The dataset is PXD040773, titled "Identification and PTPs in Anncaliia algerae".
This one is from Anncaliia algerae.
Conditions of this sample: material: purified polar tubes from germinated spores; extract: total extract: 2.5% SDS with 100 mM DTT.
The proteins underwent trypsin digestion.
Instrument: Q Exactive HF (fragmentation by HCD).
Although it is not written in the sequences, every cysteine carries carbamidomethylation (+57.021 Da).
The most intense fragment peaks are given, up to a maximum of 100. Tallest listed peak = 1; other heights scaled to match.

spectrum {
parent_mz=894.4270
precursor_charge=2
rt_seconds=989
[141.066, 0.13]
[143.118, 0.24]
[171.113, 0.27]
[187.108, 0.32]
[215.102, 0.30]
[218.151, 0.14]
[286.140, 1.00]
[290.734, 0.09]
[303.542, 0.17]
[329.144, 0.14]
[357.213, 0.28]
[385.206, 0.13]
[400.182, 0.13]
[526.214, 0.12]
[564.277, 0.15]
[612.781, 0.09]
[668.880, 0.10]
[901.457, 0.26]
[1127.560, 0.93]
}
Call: AVDVNPECTEIAAEAKA
Estimated probability: 85%
Could also be: n/a
Modifications: only the fixed ones | Theoretical neutral mass: 1786.8407 Da | Precursor error: -0.7 ppm | Share of listed intensity explained: 44% | Bond coverage: 4 of 16 | Protein: Uncharacterized protein (H312_03514, A0A059EW76) | Residues: 103-119 | Termini: one end was not made by the enzyme | Order taken from the database: A1-V2, N5-A15, K16-A17
Fragment annotation: 143.118 (a2), 171.113 (b2), 218.151 (y2), 286.140 (b3), 329.144 (int(DVN)), 357.213 (a4), 385.206 (b4)